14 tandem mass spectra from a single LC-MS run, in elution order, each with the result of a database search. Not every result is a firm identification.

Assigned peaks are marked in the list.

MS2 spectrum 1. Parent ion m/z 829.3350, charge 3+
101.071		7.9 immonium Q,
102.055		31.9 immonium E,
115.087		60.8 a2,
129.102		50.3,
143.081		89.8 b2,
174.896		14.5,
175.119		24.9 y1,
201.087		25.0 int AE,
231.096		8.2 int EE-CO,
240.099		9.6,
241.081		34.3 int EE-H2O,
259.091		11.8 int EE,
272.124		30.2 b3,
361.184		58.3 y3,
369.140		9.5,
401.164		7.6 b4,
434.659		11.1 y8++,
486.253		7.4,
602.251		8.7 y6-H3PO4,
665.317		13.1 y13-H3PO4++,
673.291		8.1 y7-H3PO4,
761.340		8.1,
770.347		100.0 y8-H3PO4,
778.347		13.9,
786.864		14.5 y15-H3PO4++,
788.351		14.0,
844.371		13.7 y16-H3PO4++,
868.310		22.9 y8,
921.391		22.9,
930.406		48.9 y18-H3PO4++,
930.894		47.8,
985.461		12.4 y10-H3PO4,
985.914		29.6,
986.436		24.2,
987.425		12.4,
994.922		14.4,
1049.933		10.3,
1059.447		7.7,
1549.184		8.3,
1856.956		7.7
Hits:
  AAEEQGDDQDSEKSKPAGS(+79.97)DGER	secure
PTMs: phosphorylation on S19
Mass error: -1.9 ppm
Explained intensity: 67%
Bond coverage: 6 of 22
Source protein: Heterogeneous nuclear ribonucleoprotein U-like protein 2 (HNRNPUL2, Q1KMD3)
Taxon: Homo sapiens
Stretches of unproven order: Q5-K15, P16-D20, G21-E22

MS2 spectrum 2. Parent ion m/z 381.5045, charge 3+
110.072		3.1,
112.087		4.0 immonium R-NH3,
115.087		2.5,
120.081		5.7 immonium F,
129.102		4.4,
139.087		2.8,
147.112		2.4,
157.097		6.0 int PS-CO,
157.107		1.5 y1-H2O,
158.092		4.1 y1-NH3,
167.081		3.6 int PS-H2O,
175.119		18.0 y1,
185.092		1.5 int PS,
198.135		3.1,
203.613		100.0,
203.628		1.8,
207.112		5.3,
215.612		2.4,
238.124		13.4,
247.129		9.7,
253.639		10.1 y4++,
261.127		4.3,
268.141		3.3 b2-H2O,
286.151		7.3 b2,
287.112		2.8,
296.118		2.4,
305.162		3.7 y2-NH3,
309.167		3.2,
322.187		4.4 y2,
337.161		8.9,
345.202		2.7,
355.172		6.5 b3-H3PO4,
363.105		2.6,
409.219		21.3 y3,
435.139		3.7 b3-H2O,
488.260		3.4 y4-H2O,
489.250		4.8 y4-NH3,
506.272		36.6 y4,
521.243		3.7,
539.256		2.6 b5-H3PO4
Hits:
  ERS(+79.97)PSPSFR	probable
  ERSPS(+79.97)PSFR	outside chance
Positional isomers that this scan does not fully resolve.
PTMs: phosphorylation on S3
Mass error: -0.1 ppm
Explained intensity: 46%
Bond coverage: 5 of 8
Source protein: Choline-phosphate cytidylyltransferase A (PCYT1A, P49585)
Taxon: Homo sapiens
Stretches of unproven order: E1-R2, S3-S5

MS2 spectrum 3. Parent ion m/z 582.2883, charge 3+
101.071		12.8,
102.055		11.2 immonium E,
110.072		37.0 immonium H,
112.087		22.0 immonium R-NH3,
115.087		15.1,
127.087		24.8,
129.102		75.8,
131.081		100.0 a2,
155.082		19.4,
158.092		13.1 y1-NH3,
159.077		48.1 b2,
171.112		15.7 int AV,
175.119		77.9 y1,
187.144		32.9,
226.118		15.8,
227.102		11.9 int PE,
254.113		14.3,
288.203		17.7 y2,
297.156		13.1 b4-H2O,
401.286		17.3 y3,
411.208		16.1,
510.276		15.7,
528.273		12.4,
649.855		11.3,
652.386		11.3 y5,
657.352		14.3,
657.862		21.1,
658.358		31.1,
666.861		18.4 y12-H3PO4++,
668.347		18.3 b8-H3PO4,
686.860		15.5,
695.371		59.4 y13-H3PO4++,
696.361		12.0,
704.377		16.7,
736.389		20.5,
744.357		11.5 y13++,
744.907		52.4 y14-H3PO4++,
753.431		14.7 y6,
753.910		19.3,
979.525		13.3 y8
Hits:
  SAVGARGS(+79.97)PETNHLIR	secure
PTMs: phosphorylation on S8
Mass error: +0.8 ppm
Explained intensity: 58%
Bond coverage: 8 of 15
Source protein: Cell division cycle-associated protein 2 (CDCA2, Q69YH5)
Taxon: Homo sapiens
Stretches of unproven order: S1-A2, G4-S8, P9-E10, N12-H13

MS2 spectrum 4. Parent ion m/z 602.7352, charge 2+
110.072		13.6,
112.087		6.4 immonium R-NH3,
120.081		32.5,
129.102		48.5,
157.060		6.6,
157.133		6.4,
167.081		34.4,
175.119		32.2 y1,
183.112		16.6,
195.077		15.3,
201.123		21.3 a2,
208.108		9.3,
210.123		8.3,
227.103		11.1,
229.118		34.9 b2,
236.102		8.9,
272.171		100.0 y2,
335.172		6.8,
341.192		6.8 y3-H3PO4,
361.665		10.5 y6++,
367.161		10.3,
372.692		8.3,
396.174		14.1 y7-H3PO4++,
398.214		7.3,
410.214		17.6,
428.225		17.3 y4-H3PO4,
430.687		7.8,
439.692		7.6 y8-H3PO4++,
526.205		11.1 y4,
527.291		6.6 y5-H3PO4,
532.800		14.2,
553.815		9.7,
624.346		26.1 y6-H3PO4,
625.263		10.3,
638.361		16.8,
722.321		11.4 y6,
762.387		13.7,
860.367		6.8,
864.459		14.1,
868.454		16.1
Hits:
  LDSS(+79.97)PVSS(+79.97)PR	probable
  LDS(+79.97)SPVSS(+79.97)PR	outside chance
Positional isomers that this scan does not fully resolve.
PTMs: phosphorylation on S4 and phosphorylation on S8
Mass error: -1.3 ppm
Explained intensity: 45%
Bond coverage: 5 of 9
Source protein: Zinc finger C3H1 domain-containing protein (ZFC3H1, O60293)
Taxon: Homo sapiens
Stretches of unproven order: L1-D2, S3-S4, P5-V6, S7-S8

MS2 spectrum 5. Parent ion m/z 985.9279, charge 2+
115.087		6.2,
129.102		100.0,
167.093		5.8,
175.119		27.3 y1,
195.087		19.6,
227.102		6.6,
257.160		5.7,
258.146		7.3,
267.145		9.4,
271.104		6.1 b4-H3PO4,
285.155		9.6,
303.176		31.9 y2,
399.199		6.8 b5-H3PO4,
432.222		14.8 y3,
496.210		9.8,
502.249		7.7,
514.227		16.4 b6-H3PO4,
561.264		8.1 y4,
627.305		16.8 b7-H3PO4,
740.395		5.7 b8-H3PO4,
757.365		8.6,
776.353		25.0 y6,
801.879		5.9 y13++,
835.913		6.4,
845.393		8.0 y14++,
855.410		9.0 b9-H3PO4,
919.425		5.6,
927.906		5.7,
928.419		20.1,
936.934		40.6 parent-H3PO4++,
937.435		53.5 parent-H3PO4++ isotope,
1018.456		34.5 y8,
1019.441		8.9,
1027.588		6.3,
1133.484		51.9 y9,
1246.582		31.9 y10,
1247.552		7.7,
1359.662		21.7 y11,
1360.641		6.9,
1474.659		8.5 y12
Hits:
  GGS(+79.97)SKDLLDNQSQEEQR	uncertain
  GGSS(+79.97)KDLLDNQSQEEQR	uncertain
Positional isomers that this scan does not fully resolve.
Source protein: Eukaryotic translation initiation factor 4 gamma 3 (EIF4G3, O43432)
Taxon: Homo sapiens

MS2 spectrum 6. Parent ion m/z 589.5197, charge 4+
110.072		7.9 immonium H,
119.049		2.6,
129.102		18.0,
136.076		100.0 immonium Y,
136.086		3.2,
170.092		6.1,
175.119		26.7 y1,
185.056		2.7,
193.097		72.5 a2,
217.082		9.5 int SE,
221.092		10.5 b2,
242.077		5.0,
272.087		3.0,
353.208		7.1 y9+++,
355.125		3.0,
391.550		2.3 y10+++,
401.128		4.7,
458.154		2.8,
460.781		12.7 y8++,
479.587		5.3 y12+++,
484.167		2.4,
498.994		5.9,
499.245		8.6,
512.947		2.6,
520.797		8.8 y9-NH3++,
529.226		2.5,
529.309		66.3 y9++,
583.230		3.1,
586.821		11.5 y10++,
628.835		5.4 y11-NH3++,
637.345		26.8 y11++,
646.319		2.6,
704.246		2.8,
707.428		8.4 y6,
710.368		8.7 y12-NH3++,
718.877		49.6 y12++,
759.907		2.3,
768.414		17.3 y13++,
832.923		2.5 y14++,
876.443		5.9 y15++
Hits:
  GYTS(+79.97)DSEVYTDHGRPGKIHR	uncertain
  GYT(+79.97)SDSEVYTDHGRPGKIHR	outside chance
  GY(+79.97)TSDSEVYTDHGRPGKIHR	outside chance
Positional isomers that this scan does not fully resolve.
Source protein: Golgi-specific brefeldin A-resistance guanine nucleotide exchange factor 1 (GBF1, Q92538)
Taxon: Homo sapiens

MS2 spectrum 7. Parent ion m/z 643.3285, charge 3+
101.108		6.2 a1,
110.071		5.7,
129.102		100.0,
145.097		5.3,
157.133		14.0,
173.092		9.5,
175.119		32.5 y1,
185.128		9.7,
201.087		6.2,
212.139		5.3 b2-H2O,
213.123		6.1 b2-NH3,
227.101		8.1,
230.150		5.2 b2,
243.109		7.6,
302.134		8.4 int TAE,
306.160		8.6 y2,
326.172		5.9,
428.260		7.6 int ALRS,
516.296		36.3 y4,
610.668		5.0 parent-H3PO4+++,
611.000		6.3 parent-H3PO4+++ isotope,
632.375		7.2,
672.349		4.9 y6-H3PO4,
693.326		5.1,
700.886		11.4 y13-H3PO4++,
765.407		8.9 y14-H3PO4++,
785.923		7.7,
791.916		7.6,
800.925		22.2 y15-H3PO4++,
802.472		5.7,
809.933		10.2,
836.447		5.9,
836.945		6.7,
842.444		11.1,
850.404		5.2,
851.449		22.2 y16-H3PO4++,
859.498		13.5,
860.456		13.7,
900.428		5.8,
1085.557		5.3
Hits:
  KTAEISSTALRSS(+79.97)PIMR	favoured
  KTAEISSTALRS(+79.97)SPIMR	outside chance
Positional isomers that this scan does not fully resolve.
Source protein: Inositol hexakisphosphate and diphosphoinositol-pentakisphosphate kinase 2 (PPIP5K2, O43314)
Taxon: Homo sapiens

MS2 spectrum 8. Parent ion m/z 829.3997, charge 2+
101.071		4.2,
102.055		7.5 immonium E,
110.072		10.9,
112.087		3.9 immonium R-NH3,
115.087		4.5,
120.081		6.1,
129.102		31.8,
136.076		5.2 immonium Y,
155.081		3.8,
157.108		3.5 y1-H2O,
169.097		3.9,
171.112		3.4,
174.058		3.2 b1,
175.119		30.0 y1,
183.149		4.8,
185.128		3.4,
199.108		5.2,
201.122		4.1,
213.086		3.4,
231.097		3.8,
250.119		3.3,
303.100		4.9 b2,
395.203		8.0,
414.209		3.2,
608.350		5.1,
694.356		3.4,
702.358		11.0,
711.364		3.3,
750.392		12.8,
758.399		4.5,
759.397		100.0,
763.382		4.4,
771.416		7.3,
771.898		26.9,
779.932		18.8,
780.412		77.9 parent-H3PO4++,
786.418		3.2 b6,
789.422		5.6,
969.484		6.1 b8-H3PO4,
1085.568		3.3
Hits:
  (+42.01)-MEITIRNS(+79.97)PYRR	probable
PTMs: acetylation on the N-terminus and phosphorylation on S8
Mass error: +2.5 ppm
Explained intensity: 32%
Bond coverage: 4 of 11
Stretches of unproven order: I3-R6, N7-R11

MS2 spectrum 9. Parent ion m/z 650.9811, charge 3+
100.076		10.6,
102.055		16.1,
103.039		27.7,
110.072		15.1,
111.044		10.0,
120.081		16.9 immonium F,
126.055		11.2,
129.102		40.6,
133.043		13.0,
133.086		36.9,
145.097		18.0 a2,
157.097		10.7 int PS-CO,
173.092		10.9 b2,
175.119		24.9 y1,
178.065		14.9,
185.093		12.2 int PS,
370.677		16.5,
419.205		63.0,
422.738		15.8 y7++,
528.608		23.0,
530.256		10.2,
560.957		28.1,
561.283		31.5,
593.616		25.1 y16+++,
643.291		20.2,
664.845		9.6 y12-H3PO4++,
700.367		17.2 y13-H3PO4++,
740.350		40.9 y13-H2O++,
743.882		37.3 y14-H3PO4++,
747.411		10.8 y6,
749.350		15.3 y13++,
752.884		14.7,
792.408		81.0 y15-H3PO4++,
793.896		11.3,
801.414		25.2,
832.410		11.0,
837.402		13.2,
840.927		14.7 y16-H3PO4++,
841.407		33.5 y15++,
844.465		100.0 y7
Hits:
  ATPPSAMGRAS(+79.97)PPLFQSR	probable
PTMs: phosphorylation on S11
Mass error: +1.6 ppm
Explained intensity: 52%
Bond coverage: 6 of 17
Source protein: Period circadian protein homolog 2 (PER2, O15055)
Taxon: Homo sapiens
Stretches of unproven order: A1-T2, P4-S5, A6-S11, P13-S17

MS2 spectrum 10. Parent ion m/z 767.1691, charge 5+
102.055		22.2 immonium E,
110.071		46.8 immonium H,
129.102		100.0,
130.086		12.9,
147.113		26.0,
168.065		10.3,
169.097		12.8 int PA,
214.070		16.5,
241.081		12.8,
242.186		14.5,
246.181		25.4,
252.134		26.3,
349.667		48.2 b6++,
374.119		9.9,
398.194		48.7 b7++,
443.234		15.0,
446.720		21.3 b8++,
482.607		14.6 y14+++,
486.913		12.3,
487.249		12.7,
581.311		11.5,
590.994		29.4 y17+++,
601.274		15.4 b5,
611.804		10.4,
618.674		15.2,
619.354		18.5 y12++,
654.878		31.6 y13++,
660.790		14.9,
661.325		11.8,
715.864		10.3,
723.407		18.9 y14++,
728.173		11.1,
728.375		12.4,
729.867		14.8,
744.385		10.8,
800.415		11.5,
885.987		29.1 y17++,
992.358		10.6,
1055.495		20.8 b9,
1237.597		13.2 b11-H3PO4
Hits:
  MSREPPPPYVT(+79.97)PATFET(+79.97)PEVHAGTGVVGNKPRPR	favoured
  MSREPPPPYVT(+79.97)PAT(+79.97)FETPEVHAGTGVVGNKPRPR	outside chance
  MSREPPPPYVTPAT(+79.97)FET(+79.97)PEVHAGTGVVGNKPRPR	outside chance
Positional isomers that this scan does not fully resolve.
Source protein: Splicing factor ESS-2 homolog (ESS2, Q96DF8)
Taxon: Homo sapiens

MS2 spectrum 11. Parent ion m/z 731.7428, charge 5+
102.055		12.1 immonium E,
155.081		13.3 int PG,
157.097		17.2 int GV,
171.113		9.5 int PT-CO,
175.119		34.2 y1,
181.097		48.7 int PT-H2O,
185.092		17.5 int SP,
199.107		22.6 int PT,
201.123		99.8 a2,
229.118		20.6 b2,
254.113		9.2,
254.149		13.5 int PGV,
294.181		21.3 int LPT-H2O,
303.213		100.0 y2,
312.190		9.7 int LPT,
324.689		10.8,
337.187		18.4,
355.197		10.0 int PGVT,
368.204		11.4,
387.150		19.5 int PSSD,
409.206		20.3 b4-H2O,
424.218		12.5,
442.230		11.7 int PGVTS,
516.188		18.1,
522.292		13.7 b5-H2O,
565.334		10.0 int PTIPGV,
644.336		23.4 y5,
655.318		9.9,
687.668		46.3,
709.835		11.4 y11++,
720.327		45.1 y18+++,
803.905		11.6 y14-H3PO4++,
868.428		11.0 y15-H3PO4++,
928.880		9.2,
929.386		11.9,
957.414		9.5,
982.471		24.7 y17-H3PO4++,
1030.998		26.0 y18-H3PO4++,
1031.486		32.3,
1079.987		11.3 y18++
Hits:
  DLPTIPGVTSPSSDEPPMEASQSHLRNS(+79.97)PEDKR	favoured
  DLPTIPGVTSPSSDEPPMEASQS(+79.97)HLRNSPEDKR	outside chance
  DLPTIPGVTSPSSDEPPMEAS(+79.97)QSHLRNSPEDKR	outside chance
Positional isomers that this scan does not fully resolve.
Source protein: Eukaryotic translation initiation factor 4E-binding protein 1 (EIF4EBP1, Q13541)
Taxon: Homo sapiens

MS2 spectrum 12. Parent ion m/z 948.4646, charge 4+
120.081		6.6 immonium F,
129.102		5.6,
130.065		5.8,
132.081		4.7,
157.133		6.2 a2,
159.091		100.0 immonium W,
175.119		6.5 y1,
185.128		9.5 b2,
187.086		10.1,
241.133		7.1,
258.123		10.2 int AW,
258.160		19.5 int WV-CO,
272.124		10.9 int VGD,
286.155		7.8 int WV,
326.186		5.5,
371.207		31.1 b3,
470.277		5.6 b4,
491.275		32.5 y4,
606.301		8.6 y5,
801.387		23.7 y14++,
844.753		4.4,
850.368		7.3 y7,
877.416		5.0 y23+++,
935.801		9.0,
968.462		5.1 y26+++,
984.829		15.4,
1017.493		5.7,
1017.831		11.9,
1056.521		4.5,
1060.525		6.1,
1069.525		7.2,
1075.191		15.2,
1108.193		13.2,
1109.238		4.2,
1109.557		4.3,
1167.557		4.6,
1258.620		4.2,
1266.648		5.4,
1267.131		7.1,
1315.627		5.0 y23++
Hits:
  LAWVGDVFTATPAEPRPLTS(+79.97)PLRQAADEDDKGMR	favoured
  LAWVGDVFTATPAEPRPLT(+79.97)SPLRQAADEDDKGMR	outside chance
Positional isomers that this scan does not fully resolve.
Source protein: Protein PRRC2A (PRRC2A, P48634)
Taxon: Homo sapiens

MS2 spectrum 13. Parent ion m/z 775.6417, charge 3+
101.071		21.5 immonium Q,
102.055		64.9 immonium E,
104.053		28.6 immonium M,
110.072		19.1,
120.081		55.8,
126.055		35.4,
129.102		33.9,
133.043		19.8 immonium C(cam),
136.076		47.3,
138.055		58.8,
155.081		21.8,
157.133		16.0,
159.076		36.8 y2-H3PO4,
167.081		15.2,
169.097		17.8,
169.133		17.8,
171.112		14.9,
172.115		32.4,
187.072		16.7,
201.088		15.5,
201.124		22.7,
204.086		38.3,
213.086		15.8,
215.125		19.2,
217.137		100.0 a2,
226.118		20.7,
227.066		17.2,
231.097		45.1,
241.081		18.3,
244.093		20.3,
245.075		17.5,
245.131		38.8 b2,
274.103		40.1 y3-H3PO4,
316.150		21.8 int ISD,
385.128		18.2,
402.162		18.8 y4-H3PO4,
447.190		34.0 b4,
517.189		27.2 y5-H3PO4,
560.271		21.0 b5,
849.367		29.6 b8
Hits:
  MISDISSDIEALGC(+57.02)SMDQDS(+79.97)A	probable
PTMs: carbamidomethylation on C14 and phosphorylation on S20
Mass error: +5.9 ppm
Explained intensity: 43%
Bond coverage: 4 of 20
Source protein: Cerebral cavernous malformations 2 protein (CCM2, Q9BSQ5)
Taxon: Homo sapiens
Stretches of unproven order: M1-I2, S3-D4, S6-D8, I9-A21

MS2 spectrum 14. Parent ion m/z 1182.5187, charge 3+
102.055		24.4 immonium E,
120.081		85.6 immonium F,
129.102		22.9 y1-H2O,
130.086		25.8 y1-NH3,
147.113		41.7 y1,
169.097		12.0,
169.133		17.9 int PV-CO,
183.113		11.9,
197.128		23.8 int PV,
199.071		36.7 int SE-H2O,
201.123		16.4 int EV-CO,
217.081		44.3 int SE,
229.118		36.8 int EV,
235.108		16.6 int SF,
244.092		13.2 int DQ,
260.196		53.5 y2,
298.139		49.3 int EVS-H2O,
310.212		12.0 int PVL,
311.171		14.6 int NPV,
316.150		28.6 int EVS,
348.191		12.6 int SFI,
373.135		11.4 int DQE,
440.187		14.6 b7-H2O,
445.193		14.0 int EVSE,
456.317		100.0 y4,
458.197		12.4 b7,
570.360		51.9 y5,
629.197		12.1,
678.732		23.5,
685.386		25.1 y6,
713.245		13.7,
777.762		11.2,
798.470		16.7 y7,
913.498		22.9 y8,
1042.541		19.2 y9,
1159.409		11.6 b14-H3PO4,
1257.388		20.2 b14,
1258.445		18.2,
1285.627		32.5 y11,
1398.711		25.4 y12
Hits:
  TGGGGGASGS(+79.97)DEDEVSEVESFILDQEDLDNPVLK	favoured
  TGGGGGAS(+79.97)GSDEDEVSEVESFILDQEDLDNPVLK	outside chance
Positional isomers that this scan does not fully resolve.
Source protein: Ankyrin repeat and KH domain-containing protein 1 (ANKHD1, Q8IWZ3)
Taxon: Homo sapiens

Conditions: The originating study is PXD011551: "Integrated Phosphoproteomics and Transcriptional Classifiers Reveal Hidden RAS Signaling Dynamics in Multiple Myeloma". The analysed material came from Homo sapiens. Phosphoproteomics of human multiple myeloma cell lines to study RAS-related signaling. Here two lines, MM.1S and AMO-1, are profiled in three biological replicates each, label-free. Recorded for this sample: health: multiple myeloma; strain: AMO-1; extract: phosphopeptide enrichment (Fe3+-IMAC). The peptides result from digestion with trypsin. Acquisition: HCD on Q Exactive Plus.